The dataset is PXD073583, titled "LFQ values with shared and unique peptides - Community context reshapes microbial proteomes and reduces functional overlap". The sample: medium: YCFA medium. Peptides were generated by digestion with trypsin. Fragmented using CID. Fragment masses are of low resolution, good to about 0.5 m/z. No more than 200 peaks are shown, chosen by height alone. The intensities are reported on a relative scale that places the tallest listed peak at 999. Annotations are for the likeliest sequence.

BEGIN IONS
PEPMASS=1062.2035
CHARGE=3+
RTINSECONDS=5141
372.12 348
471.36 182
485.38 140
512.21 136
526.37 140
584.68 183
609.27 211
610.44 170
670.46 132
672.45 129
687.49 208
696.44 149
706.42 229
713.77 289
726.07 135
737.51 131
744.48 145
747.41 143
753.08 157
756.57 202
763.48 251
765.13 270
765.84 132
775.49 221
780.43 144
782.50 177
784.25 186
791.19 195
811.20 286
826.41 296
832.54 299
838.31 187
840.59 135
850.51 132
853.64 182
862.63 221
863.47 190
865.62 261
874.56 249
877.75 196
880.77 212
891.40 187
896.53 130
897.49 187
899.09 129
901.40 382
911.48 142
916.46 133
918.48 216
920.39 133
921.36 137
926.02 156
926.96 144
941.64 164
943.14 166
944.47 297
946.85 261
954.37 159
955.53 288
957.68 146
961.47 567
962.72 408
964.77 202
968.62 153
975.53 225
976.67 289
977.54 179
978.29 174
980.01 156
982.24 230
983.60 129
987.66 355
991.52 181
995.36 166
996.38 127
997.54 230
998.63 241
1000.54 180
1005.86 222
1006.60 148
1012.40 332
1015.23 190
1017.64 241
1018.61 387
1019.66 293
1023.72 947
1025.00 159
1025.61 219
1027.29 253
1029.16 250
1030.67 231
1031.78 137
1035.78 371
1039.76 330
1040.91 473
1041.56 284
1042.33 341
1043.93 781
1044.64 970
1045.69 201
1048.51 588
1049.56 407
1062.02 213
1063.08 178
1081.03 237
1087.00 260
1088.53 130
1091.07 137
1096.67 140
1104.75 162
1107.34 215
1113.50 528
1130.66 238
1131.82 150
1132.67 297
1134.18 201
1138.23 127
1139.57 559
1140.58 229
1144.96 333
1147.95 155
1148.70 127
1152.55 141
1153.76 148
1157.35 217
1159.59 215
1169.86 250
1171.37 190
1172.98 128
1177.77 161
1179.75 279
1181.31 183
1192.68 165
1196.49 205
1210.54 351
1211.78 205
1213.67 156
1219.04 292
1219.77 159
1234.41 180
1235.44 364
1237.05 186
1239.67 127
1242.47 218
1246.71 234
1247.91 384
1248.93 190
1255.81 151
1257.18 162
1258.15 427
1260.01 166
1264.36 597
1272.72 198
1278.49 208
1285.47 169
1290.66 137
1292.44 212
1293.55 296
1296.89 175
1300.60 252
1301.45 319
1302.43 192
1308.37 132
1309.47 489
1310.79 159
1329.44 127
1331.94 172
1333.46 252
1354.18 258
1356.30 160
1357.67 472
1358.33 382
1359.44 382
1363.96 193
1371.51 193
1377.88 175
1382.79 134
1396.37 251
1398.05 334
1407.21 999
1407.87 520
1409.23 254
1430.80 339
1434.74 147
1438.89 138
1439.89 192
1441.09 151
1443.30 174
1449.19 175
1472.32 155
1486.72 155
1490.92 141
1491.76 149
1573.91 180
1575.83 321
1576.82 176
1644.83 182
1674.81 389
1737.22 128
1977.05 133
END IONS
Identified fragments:
372.12 → y(4)
471.36 → y(5) +V
826.41 → y(8) +LEI
955.53 → y(9) +E
1113.50 → y(11) +SA
1023.72 → y(19)^2+
1219.04 → y(22)^2+ +DLY
1300.60 → y(23)^2+ +Y
1449.19 → y(26)^2+ +AIL
1139.57 → b(10)
1196.49 → b(11) +G
1309.47 → b(12) +I
980.01 → b(17)^2+
1301.45 → b(23)^2+
1407.21 → b(25)^2+ +IV
1398.05 → b(25)-18^2+
1357.67 → b(24)^2+ or y(24)^2+
1140.58 → b(10) isotope
Possible peptides:
1. GVMAILYDLYGIEEEDFISAELEIVPAGK - probable, 90%
Calculated monoisotopic mass: 3183.5937 Da | Mass error: -1.6 ppm | Intensity explained: 15% | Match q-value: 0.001 | Source protein: M18 family aminopeptidase (SAMN02745229_02352, A0A1M5ZKM1) | Residues: 246-274